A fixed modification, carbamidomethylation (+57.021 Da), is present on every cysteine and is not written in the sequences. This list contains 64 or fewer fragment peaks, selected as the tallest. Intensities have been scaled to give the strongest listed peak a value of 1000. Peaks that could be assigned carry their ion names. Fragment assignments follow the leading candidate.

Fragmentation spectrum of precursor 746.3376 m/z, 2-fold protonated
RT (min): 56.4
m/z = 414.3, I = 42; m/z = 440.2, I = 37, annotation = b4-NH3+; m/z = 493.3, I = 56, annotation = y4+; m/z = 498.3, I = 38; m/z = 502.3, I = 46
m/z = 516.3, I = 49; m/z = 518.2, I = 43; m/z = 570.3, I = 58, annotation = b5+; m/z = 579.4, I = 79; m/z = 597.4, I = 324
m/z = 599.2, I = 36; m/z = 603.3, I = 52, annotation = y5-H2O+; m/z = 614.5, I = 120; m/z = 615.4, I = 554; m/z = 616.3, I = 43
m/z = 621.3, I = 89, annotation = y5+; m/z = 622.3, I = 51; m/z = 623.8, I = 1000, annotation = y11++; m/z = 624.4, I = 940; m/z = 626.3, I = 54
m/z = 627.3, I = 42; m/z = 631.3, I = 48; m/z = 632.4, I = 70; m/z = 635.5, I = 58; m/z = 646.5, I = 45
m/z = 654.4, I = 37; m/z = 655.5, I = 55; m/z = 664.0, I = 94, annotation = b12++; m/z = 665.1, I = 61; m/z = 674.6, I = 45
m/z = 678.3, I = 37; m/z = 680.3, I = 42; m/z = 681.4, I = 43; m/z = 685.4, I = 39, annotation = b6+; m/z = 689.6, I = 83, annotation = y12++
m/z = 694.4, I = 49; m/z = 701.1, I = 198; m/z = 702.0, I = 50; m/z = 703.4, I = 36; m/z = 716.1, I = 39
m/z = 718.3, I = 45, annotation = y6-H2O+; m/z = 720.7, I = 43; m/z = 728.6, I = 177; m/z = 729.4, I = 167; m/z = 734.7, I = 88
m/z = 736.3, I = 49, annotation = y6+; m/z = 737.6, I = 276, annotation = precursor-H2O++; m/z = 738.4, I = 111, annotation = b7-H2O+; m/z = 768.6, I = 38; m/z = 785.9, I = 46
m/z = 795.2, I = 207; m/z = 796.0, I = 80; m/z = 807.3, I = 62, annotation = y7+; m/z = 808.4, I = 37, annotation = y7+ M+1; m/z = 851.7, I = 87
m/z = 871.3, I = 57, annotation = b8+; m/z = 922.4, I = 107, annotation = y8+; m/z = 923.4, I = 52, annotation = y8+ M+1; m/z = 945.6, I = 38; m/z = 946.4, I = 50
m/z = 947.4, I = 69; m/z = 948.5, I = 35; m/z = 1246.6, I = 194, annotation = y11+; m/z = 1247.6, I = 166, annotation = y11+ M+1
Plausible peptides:
1. NMPNLN(deam)ADQRNGF | 0.98
Modifications: deamidation on N6 | Precursor mass error: +2.3 ppm | Bonds covered: 8 of 12 | Protein: Immunoglobulin G-binding protein A (spa, P38507) | Location: 52-64 | Taxon: Staphylococcus aureus | Order not shown by the fragments: P3-L5, R10-G12

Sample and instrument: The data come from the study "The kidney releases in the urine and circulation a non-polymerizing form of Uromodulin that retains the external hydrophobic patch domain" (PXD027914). The sample material stems from Homo sapiens. Conditions of this sample: method: Orbitrap Fusion Lumos, chymotrypsin digest, CID. The digest was prepared with chymotrypsin. Fragmentation method: CID. Low-resolution MS/MS; allow 0.5 m/z on fragment masses.